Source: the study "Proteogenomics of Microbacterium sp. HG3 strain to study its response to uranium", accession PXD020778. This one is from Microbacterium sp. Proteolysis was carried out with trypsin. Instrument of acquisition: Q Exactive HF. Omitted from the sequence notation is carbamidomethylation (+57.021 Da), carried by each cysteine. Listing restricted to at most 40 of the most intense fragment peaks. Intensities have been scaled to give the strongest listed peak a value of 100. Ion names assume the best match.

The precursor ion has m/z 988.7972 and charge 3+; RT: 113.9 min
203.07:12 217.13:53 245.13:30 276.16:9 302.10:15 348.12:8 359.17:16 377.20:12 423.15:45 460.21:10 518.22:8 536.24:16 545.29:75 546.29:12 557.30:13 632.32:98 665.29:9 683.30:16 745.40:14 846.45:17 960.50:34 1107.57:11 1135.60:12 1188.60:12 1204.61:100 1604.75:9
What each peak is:
m/z 276.16: y2
m/z 377.20: y3
m/z 545.29: y5
m/z 632.32: y6
m/z 745.40: y7
m/z 846.45: y8
m/z 960.50: y9
m/z 1107.57: y10
m/z 1204.61: y11
m/z 203.07: b2
m/z 423.15: b4
m/z 536.24: b5
m/z 683.30: b6
m/z 1604.75: y16-NH3
m/z 348.12: b3-H2O
m/z 518.22: b5-H2O
m/z 665.29: b6-H2O
m/z 217.13: int PF-CO
m/z 245.13: int PF
m/z 302.10: int DGE
m/z 359.17: int PFN
Top candidate: DSYGLFIDGEFVDGSGTPFNTISPATEK, probability 0.90
PTMs: none | Monoisotopic mass: 2963.3713 Da | Matched intensity: 91% | Bonds covered: 13 of 27 | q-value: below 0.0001 | Residues the ladder does not order: D1-S2, Y3-G4, I7-T17, P24-A25, E27-K28